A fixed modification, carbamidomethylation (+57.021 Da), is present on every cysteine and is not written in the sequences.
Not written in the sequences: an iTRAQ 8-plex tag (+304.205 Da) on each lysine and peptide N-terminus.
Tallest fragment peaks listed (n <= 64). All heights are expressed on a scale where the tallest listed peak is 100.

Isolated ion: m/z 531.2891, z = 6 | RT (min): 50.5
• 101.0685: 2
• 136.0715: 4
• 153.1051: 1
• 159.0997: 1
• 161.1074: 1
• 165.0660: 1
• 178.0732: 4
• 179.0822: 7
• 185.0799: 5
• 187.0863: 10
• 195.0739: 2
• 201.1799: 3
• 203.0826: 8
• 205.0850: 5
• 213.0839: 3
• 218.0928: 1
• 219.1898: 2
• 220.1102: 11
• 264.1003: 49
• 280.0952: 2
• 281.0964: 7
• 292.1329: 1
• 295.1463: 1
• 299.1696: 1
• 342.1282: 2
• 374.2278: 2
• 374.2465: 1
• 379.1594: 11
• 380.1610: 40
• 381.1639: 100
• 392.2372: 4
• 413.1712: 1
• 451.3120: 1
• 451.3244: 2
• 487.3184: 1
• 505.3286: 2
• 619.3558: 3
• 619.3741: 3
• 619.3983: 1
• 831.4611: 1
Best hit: not identified
Measured neutral mass: 3181.691 Da

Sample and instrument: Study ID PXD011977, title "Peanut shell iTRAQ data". This sample is of Arachis hypogaea origin. Sample conditions: run type: fraction series; material: shell; extract: high-pH reversed-phase peptide fraction; itraq channels: mixed treatment conditions. enzyme=trypsin. The instrument used was TripleTOF 5600.